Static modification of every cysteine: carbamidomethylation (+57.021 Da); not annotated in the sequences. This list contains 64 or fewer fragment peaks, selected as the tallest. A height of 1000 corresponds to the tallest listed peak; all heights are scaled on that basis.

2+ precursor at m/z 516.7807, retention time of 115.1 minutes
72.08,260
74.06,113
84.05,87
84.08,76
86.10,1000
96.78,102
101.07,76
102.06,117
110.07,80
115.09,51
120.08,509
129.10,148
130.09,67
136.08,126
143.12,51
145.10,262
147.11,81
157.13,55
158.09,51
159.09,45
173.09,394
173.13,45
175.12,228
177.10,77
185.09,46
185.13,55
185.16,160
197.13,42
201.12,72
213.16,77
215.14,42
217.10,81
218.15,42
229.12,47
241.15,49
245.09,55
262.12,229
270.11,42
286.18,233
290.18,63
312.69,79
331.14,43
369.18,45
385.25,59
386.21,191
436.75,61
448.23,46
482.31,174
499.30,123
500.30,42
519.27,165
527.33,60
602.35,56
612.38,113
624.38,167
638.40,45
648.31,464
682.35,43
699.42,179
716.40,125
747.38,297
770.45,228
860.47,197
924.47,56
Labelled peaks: none made
Peptide candidates: unidentified
Measured neutral mass: 1031.547 Da

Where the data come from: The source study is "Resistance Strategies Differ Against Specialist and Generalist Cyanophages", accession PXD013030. Sample conditions: organism: Synechococcus; treatment: cyanophage infection. For digestion, trypsin was used. Acquired on Q Exactive with HCD.